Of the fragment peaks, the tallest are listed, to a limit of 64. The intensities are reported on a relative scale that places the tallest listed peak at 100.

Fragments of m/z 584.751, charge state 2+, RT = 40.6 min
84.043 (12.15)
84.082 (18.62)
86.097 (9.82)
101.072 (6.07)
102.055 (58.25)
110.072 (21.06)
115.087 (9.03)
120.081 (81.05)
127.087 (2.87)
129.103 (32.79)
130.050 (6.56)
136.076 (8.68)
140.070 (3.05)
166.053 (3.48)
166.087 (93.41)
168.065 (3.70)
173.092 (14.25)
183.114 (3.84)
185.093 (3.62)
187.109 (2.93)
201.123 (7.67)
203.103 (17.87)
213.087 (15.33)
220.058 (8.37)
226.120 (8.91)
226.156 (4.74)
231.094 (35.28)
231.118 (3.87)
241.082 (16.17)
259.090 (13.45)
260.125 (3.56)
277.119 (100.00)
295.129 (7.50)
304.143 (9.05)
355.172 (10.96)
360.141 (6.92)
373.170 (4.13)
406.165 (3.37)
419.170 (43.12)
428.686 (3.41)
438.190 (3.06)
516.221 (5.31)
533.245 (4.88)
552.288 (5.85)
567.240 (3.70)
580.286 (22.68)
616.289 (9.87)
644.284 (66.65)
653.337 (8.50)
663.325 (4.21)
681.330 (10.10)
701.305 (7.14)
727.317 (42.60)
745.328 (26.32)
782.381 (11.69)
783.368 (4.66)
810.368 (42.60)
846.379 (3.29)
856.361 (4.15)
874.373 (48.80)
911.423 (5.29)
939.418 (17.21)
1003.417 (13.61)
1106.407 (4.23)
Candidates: {"M(ox)RDPQTEEF": "firm, 99%"}
PTMs: oxidation on M1
Formula: C48H73N13O19S
Calculated monoisotopic mass: 1167.4866 Da
Bond coverage: 7 of 8
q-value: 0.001
Source protein: 17S U2 SnRNP complex component HTATSF1 (HTATSF1, O43719)
Measured neutral mass: 1167.487 Da
Residues whose order the peaks leave open: M1-R2
Fragment annotation: immonium Q = 101.072, immonium E = 102.055, immonium F = 120.081, y(1) = 166.087, internal DP-CO = 185.093, internal DP = 213.087, internal PQ = 226.120, internal EE-H2O = 241.082, internal EE = 259.090, y(2)-H2O = 277.119, y(2) = 295.129, b(2) = 304.143, b(3)-CH4SO = 355.172, internal TEE = 360.141, b(6)++ = 373.170, y(3)-H2O = 406.165, b(3) = 419.170, b(7)-H2O++ = 428.686, b(4) = 516.221, b(5)-CH4SO = 580.286, a(5) = 616.289, b(5) = 644.284, b(6)-CH4SO = 681.330, b(6)-H2O = 727.317, b(6) = 745.328, a(7) = 846.379, b(7)-H2O = 856.361, b(7) = 874.373, b(8)-CH4SO = 939.418, b(8) = 1003.417

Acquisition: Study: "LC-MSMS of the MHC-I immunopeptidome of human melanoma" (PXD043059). Species sampled: Homo sapiens. Sample details: extract: MHC class I immunoprecipitated peptides. No digest: the peptides were measured without adding a protease. MS used: orbitrap.